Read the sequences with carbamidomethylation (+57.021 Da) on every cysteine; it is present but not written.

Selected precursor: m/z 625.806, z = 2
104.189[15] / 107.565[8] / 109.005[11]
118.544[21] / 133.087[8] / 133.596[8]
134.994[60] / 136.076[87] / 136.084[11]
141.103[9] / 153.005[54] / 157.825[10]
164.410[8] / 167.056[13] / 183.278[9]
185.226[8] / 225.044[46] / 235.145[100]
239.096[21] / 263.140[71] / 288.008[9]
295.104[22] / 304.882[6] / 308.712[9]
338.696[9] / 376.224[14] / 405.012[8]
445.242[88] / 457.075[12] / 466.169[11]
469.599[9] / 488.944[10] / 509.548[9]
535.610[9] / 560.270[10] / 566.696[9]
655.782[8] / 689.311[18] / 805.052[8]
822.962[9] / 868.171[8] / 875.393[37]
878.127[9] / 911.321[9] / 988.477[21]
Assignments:
445.242 y_4
560.270 y_5
689.311 y_6
875.393 y_7
988.477 y_8
263.140 b_2
376.224 b_3
235.145 a_2
136.076 imm. Y
Matches:
* VYLWEDPNSK [99%]
Calculated monoisotopic mass: 1249.5979 Da | Cleavages seen: 5 of 9 | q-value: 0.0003 | Protein match: Fatty acid synthase (Fasn, P19096) | Position in protein: 958-967

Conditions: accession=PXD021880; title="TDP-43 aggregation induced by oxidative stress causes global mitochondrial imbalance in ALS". Sampled organism(s): Mus musculus. For digestion, trypsin was used. Data were collected on Q Exactive HF. Fragment m/z values are singly charged equivalents where a charge could be assigned, and as recorded otherwise.